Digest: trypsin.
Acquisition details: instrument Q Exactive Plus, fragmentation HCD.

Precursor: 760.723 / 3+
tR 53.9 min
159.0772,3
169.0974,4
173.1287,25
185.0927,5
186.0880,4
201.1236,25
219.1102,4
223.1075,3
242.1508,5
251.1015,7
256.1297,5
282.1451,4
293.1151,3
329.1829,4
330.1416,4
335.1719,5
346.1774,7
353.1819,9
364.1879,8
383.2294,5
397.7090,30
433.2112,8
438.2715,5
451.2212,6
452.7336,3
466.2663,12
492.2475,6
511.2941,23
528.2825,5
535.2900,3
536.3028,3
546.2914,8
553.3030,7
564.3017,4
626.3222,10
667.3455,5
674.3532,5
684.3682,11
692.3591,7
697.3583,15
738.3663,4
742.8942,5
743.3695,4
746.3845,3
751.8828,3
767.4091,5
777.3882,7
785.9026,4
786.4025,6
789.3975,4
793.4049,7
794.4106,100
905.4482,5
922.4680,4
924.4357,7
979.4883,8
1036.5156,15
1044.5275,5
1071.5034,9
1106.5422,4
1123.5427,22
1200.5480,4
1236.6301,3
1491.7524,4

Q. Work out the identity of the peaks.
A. 511.29: y4, 626.32: y5 +D, 697.36: y6 +A, 794.41: y7 +P, 397.71: y7^2, 922.47: y8 +Q, 979.49: y9 +G, 1036.52: y10 +G, 1123.54: y11 +S, 1236.63: y12 +L, 1491.75: y15 +PSA, 746.38: y15^2, 201.12: b2 +TV, 364.19: b3 +Y, 451.22: b4 +S, 564.30: b5 +L, 692.36: b6 +Q, 1044.53: b10, 777.39: y7-NH3, 905.45: y8-NH3, 452.73: y8-H2O^2, 785.90: y16-H2O^2, 786.40: y16-NH3^2, 346.18: b3-H2O, 433.21: b4-H2O, 546.29: b5-H2O, 674.35: b6-H2O, 173.13: a2, 159.08: internal SA, 169.10: internal PA, 185.09: internal PS, 186.09: internal GQ, 223.11: internal YS-CO, 242.15: internal LQ, 251.10: internal YS, 256.13: internal PSA, 282.15: internal PPS, 329.18: internal SLQ, 330.14: internal SGGQ, 353.18: internal PPSA, 466.27: internal PPSAL, 492.25: internal YSLQ, 553.30: internal PPSALS

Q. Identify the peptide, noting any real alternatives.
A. TVYSLQPPSALSGGQPADTQTR(+6) 0.99

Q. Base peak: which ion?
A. The peak at m/z 794.4106 is assigned to y7, which represents the last 7 residues (PADTQTR), charge 1+.

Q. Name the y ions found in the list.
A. y4, y5, y6, y7, y8, y9, y10, y11, y12 and y15.

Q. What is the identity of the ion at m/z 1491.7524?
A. For m/z 1491.7524, the assignment is y15: the last 15 residues (PSALSGGQPADTQTR), charge 1+.